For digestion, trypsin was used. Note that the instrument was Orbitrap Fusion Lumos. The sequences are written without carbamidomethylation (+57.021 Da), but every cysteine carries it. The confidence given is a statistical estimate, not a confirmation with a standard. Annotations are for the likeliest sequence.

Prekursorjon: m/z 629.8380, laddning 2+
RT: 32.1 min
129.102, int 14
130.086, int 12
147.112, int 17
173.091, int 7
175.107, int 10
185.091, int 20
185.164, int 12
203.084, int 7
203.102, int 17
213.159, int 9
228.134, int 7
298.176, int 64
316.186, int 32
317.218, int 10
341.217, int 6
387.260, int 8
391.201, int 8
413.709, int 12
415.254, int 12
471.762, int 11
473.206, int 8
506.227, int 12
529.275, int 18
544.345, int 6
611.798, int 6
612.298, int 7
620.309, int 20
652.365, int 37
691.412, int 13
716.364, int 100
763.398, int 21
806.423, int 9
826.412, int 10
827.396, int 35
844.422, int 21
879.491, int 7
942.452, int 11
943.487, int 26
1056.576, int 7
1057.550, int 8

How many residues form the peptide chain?
It has 11 residues.

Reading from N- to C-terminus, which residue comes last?
Lysine, K.

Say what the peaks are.
147.112 = y1 +K, 391.201 = y3 +M[+15.9949]P, 506.227 = y4 +D, 716.364 = y6 +PI, 844.422 = y7 +Q, 943.487 = y8 +V, 1056.576 = y9 +L, 203.102 = b2 +TT, 316.186 = b3 +L, 415.254 = b4 +V, 129.102 = y1-18, 130.086 = y1-17, 652.365 = y6-64, 826.412 = y7-18, 827.396 = y7-17, 413.709 = y7-18^2, 879.491 = y8-64, 185.091 = b2-18, 298.176 = b3-18, 175.107 = a2, 387.260 = a4, 185.164 = internal LV-28, 213.159 = internal LV, 228.134 = internal VQ, 341.217 = internal LVQ, 473.206 = internal PIDM[+15.9949]

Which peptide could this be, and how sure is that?
TTLVQPIDM[+15.9949]PK
Confidence in the match: almost certain, 99%

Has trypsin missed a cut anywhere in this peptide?
Missed cleavages: none.

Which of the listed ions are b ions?
b2, b3 and b4.

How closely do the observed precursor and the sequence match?
Error in ppm: -1.9 (calculated m/z 629.8392).